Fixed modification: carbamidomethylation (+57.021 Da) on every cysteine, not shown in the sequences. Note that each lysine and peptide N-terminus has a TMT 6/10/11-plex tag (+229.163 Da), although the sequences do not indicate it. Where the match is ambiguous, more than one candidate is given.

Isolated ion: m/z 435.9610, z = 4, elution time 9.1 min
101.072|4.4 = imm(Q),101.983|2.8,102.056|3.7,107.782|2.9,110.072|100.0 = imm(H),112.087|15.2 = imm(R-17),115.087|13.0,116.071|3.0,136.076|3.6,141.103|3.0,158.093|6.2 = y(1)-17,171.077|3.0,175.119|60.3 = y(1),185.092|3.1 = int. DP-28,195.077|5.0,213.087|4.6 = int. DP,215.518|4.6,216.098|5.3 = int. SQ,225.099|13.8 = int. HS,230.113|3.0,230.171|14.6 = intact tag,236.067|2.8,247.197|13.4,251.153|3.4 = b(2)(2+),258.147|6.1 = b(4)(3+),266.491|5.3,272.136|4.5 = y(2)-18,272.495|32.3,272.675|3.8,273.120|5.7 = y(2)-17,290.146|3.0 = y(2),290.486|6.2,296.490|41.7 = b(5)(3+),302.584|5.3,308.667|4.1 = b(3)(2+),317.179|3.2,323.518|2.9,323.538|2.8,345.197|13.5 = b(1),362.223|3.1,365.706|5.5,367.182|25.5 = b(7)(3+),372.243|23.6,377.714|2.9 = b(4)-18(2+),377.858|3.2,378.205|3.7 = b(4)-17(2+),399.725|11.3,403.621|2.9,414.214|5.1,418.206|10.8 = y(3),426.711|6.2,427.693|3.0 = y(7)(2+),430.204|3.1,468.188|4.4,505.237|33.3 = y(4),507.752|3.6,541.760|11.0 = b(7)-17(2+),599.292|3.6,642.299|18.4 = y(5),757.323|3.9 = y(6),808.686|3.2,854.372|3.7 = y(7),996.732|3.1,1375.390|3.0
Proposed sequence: DRDRDPDHSQDR (0.99)
PTMs: only the fixed ones; Calculated mass: 1739.8138 Da; Precursor error: +0.6 ppm; Intensity explained: 67%; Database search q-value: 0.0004; Species: Mus musculus; Neutral mass: 1739.815 Da; Order not shown by the fragments: none

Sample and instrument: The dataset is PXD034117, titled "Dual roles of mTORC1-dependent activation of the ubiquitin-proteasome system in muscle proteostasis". The sample originates from Mus musculus. Cleavage enzyme: trypsin. Instrument for these spectra: Q Exactive HF.